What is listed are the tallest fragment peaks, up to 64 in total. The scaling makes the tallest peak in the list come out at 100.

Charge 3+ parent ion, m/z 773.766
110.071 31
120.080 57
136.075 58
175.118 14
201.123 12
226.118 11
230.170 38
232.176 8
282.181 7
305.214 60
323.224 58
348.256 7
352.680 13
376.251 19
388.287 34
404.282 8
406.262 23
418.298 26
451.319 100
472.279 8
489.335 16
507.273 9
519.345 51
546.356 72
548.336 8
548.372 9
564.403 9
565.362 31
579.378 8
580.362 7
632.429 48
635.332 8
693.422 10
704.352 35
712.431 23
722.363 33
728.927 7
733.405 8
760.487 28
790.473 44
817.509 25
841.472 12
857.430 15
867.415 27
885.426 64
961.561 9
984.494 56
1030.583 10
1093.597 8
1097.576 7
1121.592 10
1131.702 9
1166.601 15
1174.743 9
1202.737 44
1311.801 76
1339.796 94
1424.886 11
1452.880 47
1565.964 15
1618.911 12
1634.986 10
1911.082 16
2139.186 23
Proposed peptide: (tmtpro)-SDQSYVISFVVPNQK(tmtpro), 99%
PTMs: a TMTpro tag on the N-terminus and a TMTpro tag on K15 | Theoretical neutral mass: 2318.2767 Da | Intensity explained: 36% | Cleavages seen: 10 of 14 | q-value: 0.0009 | Source protein: Long-chain-fatty-acid--CoA ligase 4 (Acsl4, Q9QUJ7) | Protein positions: 607-621
Matched peaks: 120.080 (F immonium), 136.075 (Y immonium), 305.214 (whole tag), 451.319 (y1), 507.273 (b2), 579.378 (y2), 635.332 (b3), 693.422 (y3), 704.352 (b4-H2O), 722.363 (b4), 790.473 (y4), 857.430 (a5), 867.415 (b5-H2O), 885.426 (b5), 984.494 (b6), 1097.576 (b7), 1166.601 (b8-H2O)
Looks chimeric with: (tmtpro)-TLLQGSGC(cam)LAGIYLEDSK(tmtpro)EK(tmtpro), 4+, precursor 774.44. Ions: 519.345 (b2), 580.362 (y2), 632.429 (b3), 760.487 (b4), 817.509 (b5), 961.561 (b7), 1121.592 (b8)

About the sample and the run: The sample originates from Mus musculus. The sample: material: chondrocytes; extract: total protein (unenriched); fraction: 12. Enzymatic digestion was performed using trypsin. Measurements were performed with Orbitrap Fusion Lumos as the instrument.